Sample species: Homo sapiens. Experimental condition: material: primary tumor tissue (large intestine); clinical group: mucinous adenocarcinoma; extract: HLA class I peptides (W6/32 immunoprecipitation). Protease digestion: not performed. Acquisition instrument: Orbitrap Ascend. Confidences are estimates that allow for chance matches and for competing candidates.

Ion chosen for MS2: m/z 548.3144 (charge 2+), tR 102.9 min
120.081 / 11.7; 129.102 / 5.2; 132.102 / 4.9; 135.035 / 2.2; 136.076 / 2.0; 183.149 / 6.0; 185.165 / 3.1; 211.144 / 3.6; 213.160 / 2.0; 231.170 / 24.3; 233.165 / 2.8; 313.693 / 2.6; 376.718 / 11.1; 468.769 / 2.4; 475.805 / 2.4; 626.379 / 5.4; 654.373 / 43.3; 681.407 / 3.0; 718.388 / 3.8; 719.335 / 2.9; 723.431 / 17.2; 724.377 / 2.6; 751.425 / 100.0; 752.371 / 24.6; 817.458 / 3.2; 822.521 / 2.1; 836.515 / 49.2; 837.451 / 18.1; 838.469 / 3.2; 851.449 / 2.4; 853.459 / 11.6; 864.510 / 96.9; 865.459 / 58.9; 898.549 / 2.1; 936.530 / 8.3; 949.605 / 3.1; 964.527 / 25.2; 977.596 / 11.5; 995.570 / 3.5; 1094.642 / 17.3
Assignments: y1 +I = 132.102; y2 +V = 231.170; b6 = 752.371; b7 +L = 865.459; b8 +V = 964.527; y2-18 = 213.160; a6 = 724.377; a8 = 936.530; imm F = 120.081
Best hit: FERATFLVI, probable, 90%
Matched intensity: 27% | Cleavages seen: 3 of 8